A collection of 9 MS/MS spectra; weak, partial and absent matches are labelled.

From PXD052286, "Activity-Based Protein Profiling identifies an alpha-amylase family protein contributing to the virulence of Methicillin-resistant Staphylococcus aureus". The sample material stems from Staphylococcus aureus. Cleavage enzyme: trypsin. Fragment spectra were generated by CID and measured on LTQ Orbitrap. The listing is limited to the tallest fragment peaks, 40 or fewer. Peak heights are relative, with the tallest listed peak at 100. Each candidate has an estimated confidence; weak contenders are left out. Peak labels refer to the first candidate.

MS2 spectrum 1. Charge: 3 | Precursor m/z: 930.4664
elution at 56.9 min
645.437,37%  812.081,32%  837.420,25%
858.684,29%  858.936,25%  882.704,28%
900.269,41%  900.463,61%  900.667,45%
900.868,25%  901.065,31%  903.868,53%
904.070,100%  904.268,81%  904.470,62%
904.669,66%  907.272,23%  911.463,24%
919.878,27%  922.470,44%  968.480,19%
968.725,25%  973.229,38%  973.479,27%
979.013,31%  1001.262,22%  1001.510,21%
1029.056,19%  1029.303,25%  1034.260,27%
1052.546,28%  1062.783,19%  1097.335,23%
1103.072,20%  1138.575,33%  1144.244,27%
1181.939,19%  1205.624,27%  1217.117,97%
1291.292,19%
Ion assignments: 837.42 y16++, 922.47 y18++ +GL, 979.01 y19++ +L, 1052.55 y20++ +F, 1103.07 y21++ +T, 1217.12 y23++ +PM
Proposed peptide: LGADPMTFLGLGGIGDLIVTC[Carbamidomethyl]TSTHSR
Assignment confidence: 60%
Alternative assignments: none

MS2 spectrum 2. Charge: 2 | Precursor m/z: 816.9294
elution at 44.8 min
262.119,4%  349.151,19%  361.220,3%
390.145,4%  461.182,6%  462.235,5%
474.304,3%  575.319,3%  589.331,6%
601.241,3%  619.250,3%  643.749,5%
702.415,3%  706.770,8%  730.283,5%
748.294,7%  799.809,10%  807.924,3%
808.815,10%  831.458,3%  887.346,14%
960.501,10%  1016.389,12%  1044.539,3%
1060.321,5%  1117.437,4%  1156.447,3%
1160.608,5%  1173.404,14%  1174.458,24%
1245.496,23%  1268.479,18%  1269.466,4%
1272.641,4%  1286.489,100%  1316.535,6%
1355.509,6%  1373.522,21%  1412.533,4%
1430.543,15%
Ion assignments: 361.22 y3+ +SVR, 474.30 y4+ +L, 589.33 y5+ +D, 702.42 y6+ +L, 831.46 y7+ +E, 960.50 y8+ +E, 1160.61 y10+ +SI, 1272.64 b11+, 807.92 parent-H2O++
Proposed peptide: VLEMSIEELDLSVR
Assignment confidence: 90%
Alternative assignments: none
Monoisotopic mass: 1631.8440 Da
Explained intensity: 10%
Taxon: Staphylococcus aureus

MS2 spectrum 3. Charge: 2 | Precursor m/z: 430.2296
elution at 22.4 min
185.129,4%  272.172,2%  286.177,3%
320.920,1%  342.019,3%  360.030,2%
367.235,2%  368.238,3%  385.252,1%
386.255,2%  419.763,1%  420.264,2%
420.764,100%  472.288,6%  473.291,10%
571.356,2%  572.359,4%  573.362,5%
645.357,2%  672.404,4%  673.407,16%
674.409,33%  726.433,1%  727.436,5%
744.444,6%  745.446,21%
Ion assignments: 645.36 y5+, 286.18 a3+
Proposed peptide: DVVEEIR
Assignment confidence: 60%
Alternative assignments: none

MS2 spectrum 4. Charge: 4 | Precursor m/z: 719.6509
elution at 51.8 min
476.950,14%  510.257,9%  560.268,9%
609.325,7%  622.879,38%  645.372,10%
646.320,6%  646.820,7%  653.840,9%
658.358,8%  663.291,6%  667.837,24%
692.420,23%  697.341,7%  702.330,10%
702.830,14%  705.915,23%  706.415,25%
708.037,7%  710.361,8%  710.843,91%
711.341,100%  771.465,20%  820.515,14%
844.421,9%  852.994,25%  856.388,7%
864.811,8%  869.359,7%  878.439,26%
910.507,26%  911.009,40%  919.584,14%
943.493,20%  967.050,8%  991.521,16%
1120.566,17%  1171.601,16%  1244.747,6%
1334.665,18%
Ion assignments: 692.42 y6+, 820.52 y7+ +K, 919.58 y8+ +V, 1244.75 y11+ +PLD, 622.88 y11++, 476.95 y13+++ +PS, 771.47 y14++ +L, 852.99 y15++ +Y, 910.51 y16++ +D, 967.05 y17++ +I, 658.36 b6+, 844.42 b8+ +DA, 943.49 b9+ +V, 1171.60 b11+ +ID, 1334.67 b12+ +Y, 705.92 y13-H2O++, 510.26 int PSPLD, 609.33 int PSPLDV, 706.42 y13-H2O++ 13C, 911.01 y16++ 13C
Proposed peptide: GVQLM[Oxidation]LDAVIDYLPSPLDVKPIIGHR
Assignment confidence: 90%
Alternative assignments: none
Monoisotopic mass: 2874.5677 Da
Explained intensity: 48%
Taxon: Staphylococcus aureus

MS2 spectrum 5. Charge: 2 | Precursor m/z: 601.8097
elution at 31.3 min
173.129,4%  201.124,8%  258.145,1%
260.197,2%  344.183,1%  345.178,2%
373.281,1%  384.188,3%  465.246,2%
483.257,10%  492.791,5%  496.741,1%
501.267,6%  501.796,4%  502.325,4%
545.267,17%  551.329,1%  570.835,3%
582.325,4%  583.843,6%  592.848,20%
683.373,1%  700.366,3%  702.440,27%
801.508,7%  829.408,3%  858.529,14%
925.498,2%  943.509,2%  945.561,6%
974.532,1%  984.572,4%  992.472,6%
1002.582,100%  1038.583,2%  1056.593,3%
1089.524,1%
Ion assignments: 700.37 y6+, 829.41 y7+ +E, 992.47 y8+ +Y, 496.74 y8++, 1089.52 y9+ +P, 545.27 y9++
Proposed peptide: LPYEYYIGGK
Assignment confidence: 90%
Alternative assignments: none
Monoisotopic mass: 1201.6019 Da
Explained intensity: 11%

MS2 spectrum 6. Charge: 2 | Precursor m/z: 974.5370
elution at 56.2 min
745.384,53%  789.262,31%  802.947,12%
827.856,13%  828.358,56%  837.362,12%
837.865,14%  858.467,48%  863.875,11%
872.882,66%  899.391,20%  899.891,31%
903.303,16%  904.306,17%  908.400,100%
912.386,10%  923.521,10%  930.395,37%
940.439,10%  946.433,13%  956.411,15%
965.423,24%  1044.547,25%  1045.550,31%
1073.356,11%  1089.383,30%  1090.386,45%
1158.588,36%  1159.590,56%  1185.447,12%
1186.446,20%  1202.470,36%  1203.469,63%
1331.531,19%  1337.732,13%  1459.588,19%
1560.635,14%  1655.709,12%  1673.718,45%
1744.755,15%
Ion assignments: 923.52 y9+, 1337.73 y13+, 802.95 y16++ +PAV, 858.47 y17-H2O++
Proposed peptide: LTEPAVDLSVIVATASSFK
Assignment confidence: 60%
Alternative assignments: none

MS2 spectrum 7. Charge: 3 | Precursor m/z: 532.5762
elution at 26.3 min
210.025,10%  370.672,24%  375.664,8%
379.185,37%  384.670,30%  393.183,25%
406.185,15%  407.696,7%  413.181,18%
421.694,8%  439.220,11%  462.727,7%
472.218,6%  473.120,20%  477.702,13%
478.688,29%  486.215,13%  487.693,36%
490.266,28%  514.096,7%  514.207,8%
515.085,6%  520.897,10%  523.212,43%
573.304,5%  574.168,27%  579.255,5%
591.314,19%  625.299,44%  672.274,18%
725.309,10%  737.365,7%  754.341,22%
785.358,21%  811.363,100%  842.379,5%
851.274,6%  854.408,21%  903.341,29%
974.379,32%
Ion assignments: 439.22 y3+ +YEK, 625.30 y4+ +W, 754.34 y5+ +E, 811.36 y6+ +G, 406.19 y6++, 462.73 y7++ +L, 672.27 b6+, 785.36 b7+ +L, 393.18 b7++, 842.38 b8+ +G, 421.69 b8++, 486.22 b9++ +E, 579.26 b10++ +W, 725.31 b12++ +YE, 384.67 b7-NH3++, 413.18 b8-NH3++, 477.70 b9-NH3++
Proposed peptide: AFHSDNLGEWYEK
Assignment confidence: 99%
Alternative assignments: none
Monoisotopic mass: 1594.7052 Da
Explained intensity: 46%
Taxon: Staphylococcus aureus

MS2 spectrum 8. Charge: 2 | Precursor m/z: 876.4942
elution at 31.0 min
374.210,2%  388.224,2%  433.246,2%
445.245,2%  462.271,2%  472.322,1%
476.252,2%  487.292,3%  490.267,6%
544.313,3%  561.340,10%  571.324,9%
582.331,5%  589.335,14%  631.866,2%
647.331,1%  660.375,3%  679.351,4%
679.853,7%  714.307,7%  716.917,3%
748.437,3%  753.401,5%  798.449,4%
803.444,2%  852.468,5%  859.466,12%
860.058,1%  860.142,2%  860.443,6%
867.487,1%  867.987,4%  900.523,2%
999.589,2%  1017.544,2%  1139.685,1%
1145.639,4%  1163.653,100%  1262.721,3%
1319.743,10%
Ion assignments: 753.40 y7+, 852.47 y8+ +V, 1163.65 y11+ +PTL, 582.33 y11++, 1262.72 y12+ +V, 631.87 y12++, 1319.74 y13+ +G, 660.38 y13++, 716.92 y14++ +L, 798.45 y15++ +Y, 433.25 b4+, 490.27 b5+ +G, 589.34 b6+ +V, 900.52 b9+ +PTL, 999.59 b10+ +V, 803.44 b16++, 1145.64 y11-H2O+, 571.32 b6-H2O+, 462.27 a5+, 561.34 a6+, 867.49 parent-H2O++, 867.99 parent-NH3++
Proposed peptide: GVYLGVPTLVNQHGAVK
Assignment confidence: 99%
Alternative assignments: none
Monoisotopic mass: 1750.9730 Da
Explained intensity: 76%
Taxon: Staphylococcus aureus

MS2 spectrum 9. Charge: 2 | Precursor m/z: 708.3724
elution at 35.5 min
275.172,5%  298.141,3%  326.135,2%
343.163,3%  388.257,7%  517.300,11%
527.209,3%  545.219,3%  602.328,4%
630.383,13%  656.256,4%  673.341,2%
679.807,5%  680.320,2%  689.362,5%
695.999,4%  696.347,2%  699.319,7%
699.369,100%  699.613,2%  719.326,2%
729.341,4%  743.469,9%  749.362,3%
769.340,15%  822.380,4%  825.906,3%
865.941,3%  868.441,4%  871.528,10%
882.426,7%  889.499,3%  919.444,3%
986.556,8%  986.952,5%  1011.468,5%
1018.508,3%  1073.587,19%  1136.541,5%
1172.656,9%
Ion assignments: 275.17 y3+ +GAK, 388.26 y4+ +L, 517.30 y5+ +E, 630.38 y6+ +L, 743.47 y7+ +L, 871.53 y8+ +Q, 986.56 y9+ +D, 1073.59 y10+ +S, 1172.66 y11+ +V, 343.16 b3+ +QDV, 545.22 b5+ +SD, 326.14 b3-NH3+, 527.21 b5-H2O+, 656.26 b6-NH3+, 769.34 b7-NH3+, 882.43 b8-NH3+, 1011.47 b9-NH3+, 699.37 parent-H2O++
Proposed peptide: QDVSDQLLELGAK
Assignment confidence: 99%
Alternative assignments: none
Monoisotopic mass: 1414.7304 Da
Explained intensity: 75%